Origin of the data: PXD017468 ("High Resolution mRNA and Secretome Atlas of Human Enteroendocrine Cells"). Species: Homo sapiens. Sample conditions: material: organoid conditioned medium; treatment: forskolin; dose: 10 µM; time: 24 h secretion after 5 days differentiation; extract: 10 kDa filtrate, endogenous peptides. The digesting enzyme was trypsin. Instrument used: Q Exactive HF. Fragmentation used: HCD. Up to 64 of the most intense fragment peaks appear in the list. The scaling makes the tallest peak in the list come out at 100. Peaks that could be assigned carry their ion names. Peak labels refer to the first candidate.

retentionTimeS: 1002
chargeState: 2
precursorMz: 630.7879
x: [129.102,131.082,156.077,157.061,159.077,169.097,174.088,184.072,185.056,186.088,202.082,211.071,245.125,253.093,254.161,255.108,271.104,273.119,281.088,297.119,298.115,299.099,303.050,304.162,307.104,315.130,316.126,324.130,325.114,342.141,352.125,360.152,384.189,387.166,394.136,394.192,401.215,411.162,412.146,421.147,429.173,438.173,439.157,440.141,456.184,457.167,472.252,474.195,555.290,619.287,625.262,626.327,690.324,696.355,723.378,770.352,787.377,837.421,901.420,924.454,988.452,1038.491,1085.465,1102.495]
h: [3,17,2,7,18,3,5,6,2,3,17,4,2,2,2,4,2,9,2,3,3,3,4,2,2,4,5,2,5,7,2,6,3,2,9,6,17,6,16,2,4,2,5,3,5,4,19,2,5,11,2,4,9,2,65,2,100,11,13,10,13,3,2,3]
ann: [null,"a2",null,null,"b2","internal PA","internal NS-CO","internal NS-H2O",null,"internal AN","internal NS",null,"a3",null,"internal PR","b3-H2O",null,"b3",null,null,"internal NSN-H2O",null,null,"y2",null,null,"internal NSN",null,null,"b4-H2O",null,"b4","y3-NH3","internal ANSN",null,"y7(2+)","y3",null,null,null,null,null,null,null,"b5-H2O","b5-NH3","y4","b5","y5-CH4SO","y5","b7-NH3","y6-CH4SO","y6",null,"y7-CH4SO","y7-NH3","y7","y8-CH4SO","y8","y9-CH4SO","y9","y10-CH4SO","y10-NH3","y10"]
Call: SANSNPAM[Oxidation]APRE
Probability correct: 0.99
Close rivals: none close
Mods: oxidation on M8; Formula: C49H81N17O20S; Calculated mass: 1259.5564 Da; Precursor error: +3.8 ppm; Share of listed intensity explained: 81%; Bonds covered: 9 of 11; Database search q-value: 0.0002; Protein: Somatostatin (SST, P61278); Location: 89-100; Taxon: Homo sapiens; Cleavage: one end was not made by the enzyme; Residues the ladder does not order: S1-A2, R11-E12